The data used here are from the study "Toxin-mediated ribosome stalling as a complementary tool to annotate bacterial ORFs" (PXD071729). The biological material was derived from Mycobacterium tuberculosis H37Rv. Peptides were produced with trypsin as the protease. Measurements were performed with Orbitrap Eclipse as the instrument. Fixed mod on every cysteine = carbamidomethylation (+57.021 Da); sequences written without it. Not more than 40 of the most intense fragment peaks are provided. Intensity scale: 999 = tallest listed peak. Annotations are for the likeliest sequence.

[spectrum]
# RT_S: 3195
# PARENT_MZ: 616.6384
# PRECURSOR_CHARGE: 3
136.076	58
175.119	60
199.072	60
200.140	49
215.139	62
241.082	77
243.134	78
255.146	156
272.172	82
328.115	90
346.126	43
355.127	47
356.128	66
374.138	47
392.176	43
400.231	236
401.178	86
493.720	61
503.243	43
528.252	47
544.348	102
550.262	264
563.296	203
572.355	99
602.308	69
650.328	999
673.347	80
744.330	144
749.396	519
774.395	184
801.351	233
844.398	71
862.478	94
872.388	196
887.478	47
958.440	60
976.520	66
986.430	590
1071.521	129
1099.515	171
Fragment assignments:
  175.12 y1
  272.17 y2
  400.23 y4
  563.30 y5
  650.33 y6
  749.40 y7
  862.48 y8
  976.52 y9
  528.25 b5
  744.33 b7
  801.35 b8
  401.18 b8^2
  872.39 b9
  986.43 b10
  493.72 b10^2
  1099.52 b11
  550.26 b11^2
  255.15 y2-17
  392.18 b8-18^2
  844.40 a9
  958.44 a10
  1071.52 a11
  136.08 Y immonium
Top candidate: RAENGSEGANLVSYGAPR [99%]
PTMs: none | Formula: C76H122N26O28 | Monoisotopic mass: 1846.8922 Da | Precursor mass error: +0.6 ppm | Bonds covered: 11 of 17 | From protein: 4-hydroxyphenylalkanoate adenylyltransferase (fadD29, P95141) | Position in protein: 401-418 | Residues whose order the peaks leave open: R1-G5, S6-E7, G15-A16